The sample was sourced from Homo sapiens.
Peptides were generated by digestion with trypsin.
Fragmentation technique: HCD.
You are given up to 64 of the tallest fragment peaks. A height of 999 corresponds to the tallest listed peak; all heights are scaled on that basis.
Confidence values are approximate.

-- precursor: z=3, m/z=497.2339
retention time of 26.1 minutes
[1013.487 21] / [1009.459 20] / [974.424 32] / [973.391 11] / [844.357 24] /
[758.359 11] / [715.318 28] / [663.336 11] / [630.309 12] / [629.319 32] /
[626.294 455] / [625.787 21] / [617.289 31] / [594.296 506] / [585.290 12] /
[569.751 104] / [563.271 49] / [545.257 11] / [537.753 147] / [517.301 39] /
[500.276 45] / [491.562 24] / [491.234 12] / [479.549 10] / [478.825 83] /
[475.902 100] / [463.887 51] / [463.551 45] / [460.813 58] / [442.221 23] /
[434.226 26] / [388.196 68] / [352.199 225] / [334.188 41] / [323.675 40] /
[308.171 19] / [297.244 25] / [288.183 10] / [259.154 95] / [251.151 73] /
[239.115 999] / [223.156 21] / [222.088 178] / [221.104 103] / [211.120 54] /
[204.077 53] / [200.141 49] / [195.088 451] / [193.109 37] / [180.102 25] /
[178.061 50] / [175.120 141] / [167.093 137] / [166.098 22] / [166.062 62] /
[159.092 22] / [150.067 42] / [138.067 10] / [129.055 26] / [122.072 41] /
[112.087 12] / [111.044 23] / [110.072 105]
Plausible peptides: {"THLM(ox)SEEEWRR": 0.99}
Modifications: oxidation on M4
Elemental formula: C62H96N20O21S
Mass error: +1.3 ppm
Bond coverage: 7 of 10
From protein: Cyclin-dependent kinases regulatory subunit 2 (CKS2, P33552)
Residues: 35-45
Observed mass: 1488.680 Da
Order not shown by the fragments: M4-E6, W9-R10
Fragment annotation:
imm. H	110.072
imm. R-NH3	112.087
imm. W	159.092
y(1)	175.120
a(2)	211.120
b(2)-H2O	221.104
internal-HL-CO	223.156
b(2)	239.115
internal-HL	251.151
y(3)(2+)	259.154
y(4)(2+)	323.675
b(3)-H2O	334.188
b(3)	352.199
y(5)(2+)	388.196
y(10)(3+)	463.551
y(10)(3+)+i	463.887
precursor-CH4SO(3+)	475.902
precursor-H2O(3+)	491.234
precursor-NH3(3+)	491.562
y(3)-NH3	500.276
y(3)	517.301
y(8)-CH4SO(2+)	537.753
y(8)(2+)	569.751
y(9)-CH4SO(2+)	594.296
y(9)-H2O(2+)	617.289
y(9)(2+)	626.294
y(4)-NH3	629.319
b(6)	715.318
y(5)-NH3	758.359
b(7)	844.357
b(8)	973.391